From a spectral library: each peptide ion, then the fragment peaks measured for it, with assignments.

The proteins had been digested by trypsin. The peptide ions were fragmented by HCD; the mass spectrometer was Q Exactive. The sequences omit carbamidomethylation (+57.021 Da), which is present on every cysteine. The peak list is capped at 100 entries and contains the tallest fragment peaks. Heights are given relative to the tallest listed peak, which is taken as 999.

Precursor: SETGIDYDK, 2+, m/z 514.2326
102.0551   81 immonium E
110.0716   360
126.0551   311
129.1023   184 y1-H2O
130.0857   60 y1-NH3
136.0760   111 immonium Y
138.0548   145
143.1174   82
144.0655   48
147.1126   230 y1
154.0501   225
171.0768   268
172.0615   74
175.1191   216
178.0532   82
178.6992   46
189.0873   999 a2
200.1282   142
210.0251   57
217.0821   608 b2
246.1268   60
262.1397   265 y2
286.1402   56 int. GID
318.1298   58 b3
357.1357   62
387.1870   190 int. TGID
425.2035   353 y3
480.2083   63
505.2294   72 p-H2O++
540.2305   408 y4
564.3625   60
592.3538   74
593.3467   95
614.3307   142
653.3155   142 y5
663.4306   91
665.2864   57
674.6168   59
710.3368   498 y6
753.3148   70
793.3691   93 y7-H2O
809.4073   181
811.3850   819 y7
Reliability: 99%

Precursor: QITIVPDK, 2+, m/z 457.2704
100.1124   51
101.0711   42 a1
120.0806   17
129.0657   114
129.1022   96 y1-H2O
130.0865   119 y1-NH3
131.5884   16
136.0750   37
140.1429   16
147.1128   209 y1
160.0428   20
169.1336   83 int. VP-CO
178.0530   82
185.0910   20 int. PD-CO
187.1444   171 int. IT-CO
196.1447   251
197.1285   297 int. VP
197.8577   15
197.8780   15
210.0251   59
213.0874   75 int. PD
214.1553   236 a2
215.1391   136 int. IT
224.1397   85 b2-H2O
225.1231   30 b2-NH3
230.0277   20
231.0979   34
232.1387   29
234.0225   18
242.1488   26 b2
244.1285   18 y2-H2O
250.0187   42
262.1406   149 y2
307.1764   19
308.1578   25
322.1856   21
325.1857   86 b3-H2O
326.1698   83 b3-NH3
341.1826   78 y3-H2O
343.1983   22 b3
350.0524   55
359.1926   999 y3
393.0578   49
393.2489   72 y7++
394.2453   37
399.0275   87
410.2791   22
411.2619   29 int. TIVP
420.2623   30
421.2444   23
438.2737   146 b4-H2O
439.1234   15
439.2627   45
440.2494   33 y4-H2O
448.2671   160 p-H2O++
478.2685   23
537.3400   129 b5-H2O
571.3461   41 y5
649.0658   17
672.3954   198 y6
749.4127   19 b7-H2O
785.4655   24
Reliability: 99%

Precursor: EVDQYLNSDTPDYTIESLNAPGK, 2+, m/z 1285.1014
100.8298   114
111.3371   129
116.6986   126
119.9199   176
178.0547   127
195.6724   134
204.1352   133 y2
244.0927   295 int. DQ
267.9314   125
301.1866   999 y3
303.4146   208
326.1344   201 b3-H2O
343.1622   203 int. VDQ
354.9867   122
372.2255   251 y4
407.1545   229 int. DQY
454.1917   242 b4-H2O
486.2679   329 y5
599.3589   165 y6
607.2718   144 a5
617.2587   167 b5-H2O
618.2485   164 b5-NH3
635.2613   241 b5
686.3870   298 y7
731.3500   147
790.7191   164
815.4233   288 y8
1029.5579   186 y10
1104.5093   276 y20-H2O++
1192.6019   222 y11
1404.6884   589 y13
1505.7312   219 y14
1707.7799   194 y16
Reliability: 99%

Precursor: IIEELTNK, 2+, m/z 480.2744
101.0717   10
102.0557   26 immonium E
110.0717   24
115.0219   19
115.0869   14
120.0812   34
129.1023   202 y1-H2O
130.0864   42 y1-NH3
135.0809   23
136.0760   27
143.1182   36
147.1131   89 y1
157.1339   35
171.1132   28
175.1198   18
178.0536   38
179.0377   20
183.1520   12
187.1081   55
187.1436   22 int. LT-CO
197.1286   20 int. LT-H2O
199.1806   999 a2
204.1346   14
209.0913   17
210.0260   37
211.0099   44
211.8195   14
215.1035   13
215.1392   105 int. LT
216.0989   34 int. TN
217.0828   30
226.1180   71
227.1755   196 b2
229.1916   21
231.0981   22 int. EE-CO
234.1098   11
241.0824   26 int. EE-H2O
243.1316   67
244.1295   67 y2-NH3
245.0770   16
252.0356   12
259.0925   116 int. EE
261.1558   282 y2
271.9541   12
273.1201   10
309.1560   18
310.1775   13
311.1741   17 int. LTN-H2O
326.1739   40
327.1686   40
329.1801   16 int. LTN
330.1671   12
344.1895   31 y3-H2O
345.1776   51 y3-NH3
354.1679   53 int. IEE-H2O
356.2187   26 b3
362.2035   276 y3
372.1773   123 int. IEE
390.2070   12
419.1919   11
427.8983   10
437.2036   60
440.2619   17
455.2122   74
457.2771   25 y4-H2O
458.2667   18 y4-NH3
473.2254   34 int. EELT
475.2885   184 y4
485.2649   59 b4
489.2812   13
506.2278   11
552.2357   11
568.2999   16
569.2551   15
570.2443   16
576.3101   57
586.3196   56 y5-H2O
604.3324   180 y5
647.3355   26
677.3605   100
697.3558   19
698.3367   26
715.3613   171 y6-H2O
716.3543   68 y6-NH3
733.3738   807 y6
746.4007   17
774.3226   14
790.4418   20
810.4340   11
828.4380   18
829.4211   22
846.4575   292 y7
872.4610   13
Reliability: 99%

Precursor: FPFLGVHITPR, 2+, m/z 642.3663
101.0714   71
107.0493   110
110.0715   77 immonium H
115.0870   56
120.0810   832 immonium F
129.1025   97
135.0471   62
135.0807   132
136.0754   80
160.0425   62
163.1117   455
173.1286   76
175.1192   199 y1
176.0198   78
178.0533   279
186.1235   52
190.6855   42
201.0867   54
201.1244   105
203.1216   130
210.0250   376
211.0099   52
217.1333   641 a2
219.1496   54
233.1655   153 int. FL-CO
244.0951   48
245.1283   528 b2
255.1457   61 y2-NH3
261.1616   100 int. FL
262.1494   59
268.1646   110
272.1728   181 y2
274.1875   135
286.1765   111
296.1602   269
312.1842   90 y5++
314.1709   371
317.2207   69
358.2117   110 int. PFL
369.9176   45
373.2201   198 y3
374.1866   93 b3-H2O
383.1953   63
385.2075   454
390.2278   77 y7++
392.1972   221 b3
403.2276   66
415.2290   71
438.8477   45
446.7722   266 y8++
456.2451   121
477.2863   101 a4
486.3076   284 y4
505.2837   64 b4
520.3054   108 y9++
531.2899   151
568.8328   430 y10++
606.3163   55
623.2616   70
623.3636   527 y5
630.3525   154
633.3558   65 p-H2O++
698.3469   62
722.4305   106 y6
758.4134   239
774.4542   81
779.4518   999 y7
784.3647   77
829.4534   588
892.5352   588 y8
900.4863   667
971.5234   778
1039.6060   665 y9
1120.5870   86
1136.6573   107 y10
Reliability: 95%